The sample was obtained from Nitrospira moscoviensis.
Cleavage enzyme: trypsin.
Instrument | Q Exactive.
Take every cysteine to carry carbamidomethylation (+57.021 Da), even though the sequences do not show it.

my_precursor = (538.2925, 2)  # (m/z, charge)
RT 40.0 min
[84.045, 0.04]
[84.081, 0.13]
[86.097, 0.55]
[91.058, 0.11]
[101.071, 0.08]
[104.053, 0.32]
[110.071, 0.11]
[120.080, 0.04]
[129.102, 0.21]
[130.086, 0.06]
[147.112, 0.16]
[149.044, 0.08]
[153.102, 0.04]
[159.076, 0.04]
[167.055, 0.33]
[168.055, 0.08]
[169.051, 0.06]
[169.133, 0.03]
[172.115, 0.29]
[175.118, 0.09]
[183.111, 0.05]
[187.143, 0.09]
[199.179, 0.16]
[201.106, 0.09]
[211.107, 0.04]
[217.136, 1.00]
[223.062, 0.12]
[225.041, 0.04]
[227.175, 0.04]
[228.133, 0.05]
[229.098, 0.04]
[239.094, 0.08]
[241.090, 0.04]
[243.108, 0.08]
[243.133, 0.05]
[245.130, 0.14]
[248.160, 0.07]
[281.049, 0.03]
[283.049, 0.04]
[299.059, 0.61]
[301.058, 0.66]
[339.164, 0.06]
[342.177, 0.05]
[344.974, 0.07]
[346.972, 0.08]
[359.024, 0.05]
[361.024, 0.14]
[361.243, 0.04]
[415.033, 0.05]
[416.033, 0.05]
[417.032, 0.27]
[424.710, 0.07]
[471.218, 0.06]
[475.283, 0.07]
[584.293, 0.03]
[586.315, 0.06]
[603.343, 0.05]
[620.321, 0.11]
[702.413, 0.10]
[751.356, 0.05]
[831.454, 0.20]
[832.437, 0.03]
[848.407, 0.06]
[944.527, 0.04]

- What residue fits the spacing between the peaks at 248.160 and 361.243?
  The distance between the peaks is 113.083, which fits the residue mass of leucine or isoleucine (L/I), 113.084.

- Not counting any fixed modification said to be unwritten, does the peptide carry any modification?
  Nope.

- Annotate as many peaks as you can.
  [(147.112, "y1"), (248.160, "y2"), (361.243, "y3"), (475.283, "y4"), (603.343, "y5"), (702.413, "y6"), (831.454, "y7"), (245.130, "b2"), (129.102, "y1-H2O"), (130.086, "y1-NH3"), (586.315, "y5-NH3"), (217.136, "a2"), (342.177, "internal-VQN"), (471.218, "internal-EVQN"), (84.045, "immonium E-H2O"), (84.081, "immonium K-NH3"), (86.097, "immonium L/I"), (101.071, "immonium Q"), (104.053, "immonium M")]

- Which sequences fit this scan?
  MIEVQNITK
Match probability: 99%
Other candidates: -